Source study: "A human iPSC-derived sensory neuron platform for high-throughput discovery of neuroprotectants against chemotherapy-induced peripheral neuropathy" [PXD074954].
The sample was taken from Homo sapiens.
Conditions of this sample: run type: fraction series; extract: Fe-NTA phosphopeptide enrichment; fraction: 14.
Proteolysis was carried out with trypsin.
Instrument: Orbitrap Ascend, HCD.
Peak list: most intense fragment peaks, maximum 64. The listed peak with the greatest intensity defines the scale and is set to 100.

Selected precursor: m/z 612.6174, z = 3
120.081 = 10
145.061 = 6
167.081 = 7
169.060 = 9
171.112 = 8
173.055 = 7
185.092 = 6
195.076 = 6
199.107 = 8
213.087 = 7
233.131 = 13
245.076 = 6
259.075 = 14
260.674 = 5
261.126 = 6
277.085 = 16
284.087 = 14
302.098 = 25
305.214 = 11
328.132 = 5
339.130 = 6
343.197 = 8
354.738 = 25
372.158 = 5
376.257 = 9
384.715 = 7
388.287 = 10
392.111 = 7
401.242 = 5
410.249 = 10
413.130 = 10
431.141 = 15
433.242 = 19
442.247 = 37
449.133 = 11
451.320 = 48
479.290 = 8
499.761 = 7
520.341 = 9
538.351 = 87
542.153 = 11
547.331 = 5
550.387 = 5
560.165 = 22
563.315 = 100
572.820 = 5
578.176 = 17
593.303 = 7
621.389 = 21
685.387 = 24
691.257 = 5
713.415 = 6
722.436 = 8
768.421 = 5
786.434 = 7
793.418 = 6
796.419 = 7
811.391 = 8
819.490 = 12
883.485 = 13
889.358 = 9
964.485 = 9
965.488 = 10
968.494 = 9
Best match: (ac)-SGDEM(ox)IFDPTM(ox)SK(tmtpro) (prob. 0.99)
Elemental formula: C71[13C]7H123N15[15N]2O29S2; Theoretical neutral mass: 1834.8290 Da; Precursor error: +0.8 ppm; Intensity explained: 68%
Interpreted peaks: 451.320 = y1 +K(tmtpro); 538.351 = y2 +S; 685.387 = y3 +M(ox); 343.197 = y3 2+; 786.434 = y4 +T; 883.485 = y5 +P; 442.247 = y5 2+; 499.761 = y6 2+ +D; 302.098 = b3 +(ac)-SGD; 431.141 = b4 +E; 578.176 = b5 +M(ox); 691.257 = b6 +I; 520.341 = y2-H2O; 260.674 = y2-H2O 2+; 621.389 = y3-CH4SO; 722.436 = y4-CH4SO; 768.421 = y4-H2O; 384.715 = y4-H2O 2+; 819.490 = y5-CH4SO; 410.249 = y5-CH4SO 2+; 433.242 = y5-H2O 2+; 169.060 = b2-H2O; 284.087 = b3-H2O; 413.130 = b4-H2O; 560.165 = b5-H2O; 889.358 = b8-CH4SO; 145.061 = internal GD-CO; 171.112 = internal PT-CO; 173.055 = internal GD; 185.092 = internal DP-CO; 199.107 = internal PT; 213.087 = internal DP; 233.131 = internal M(ox)I-CO; 245.076 = internal DE; 259.075 = internal EM(ox)-H2O; 261.126 = internal M(ox)I; 277.085 = internal EM(ox); 392.111 = internal DEM(ox); 449.133 = internal GDEM(ox); 120.081 = imm(F); 305.214 = intact tag